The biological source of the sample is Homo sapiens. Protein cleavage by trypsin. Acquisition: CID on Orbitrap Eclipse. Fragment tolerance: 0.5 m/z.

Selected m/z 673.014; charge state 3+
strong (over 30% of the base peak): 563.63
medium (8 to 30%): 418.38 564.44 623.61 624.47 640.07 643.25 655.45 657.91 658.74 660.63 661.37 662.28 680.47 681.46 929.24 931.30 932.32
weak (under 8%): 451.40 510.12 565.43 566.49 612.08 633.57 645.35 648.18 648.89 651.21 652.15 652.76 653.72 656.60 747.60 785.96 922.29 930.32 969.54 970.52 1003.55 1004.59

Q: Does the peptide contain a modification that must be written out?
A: Yes, this peptide carries a TMTpro tag on the N-terminus and carbamidomethylation on C12.

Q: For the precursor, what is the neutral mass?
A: 2016.020 Da, from (m/z − 1.00728) × 3.

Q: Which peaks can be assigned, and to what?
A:
- 969.54: y7+
- 563.63: y8++ +R
- 418.38: b1+ +[+304.2071]-I
- 680.47: b3+ +FD
- 922.29: b12++
- 661.37: y5-NH3+ or b8-H2O++

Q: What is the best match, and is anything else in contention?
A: [+304.2071]-IFDPDRYQMVIC[+57.0215]R - fairly high, 90%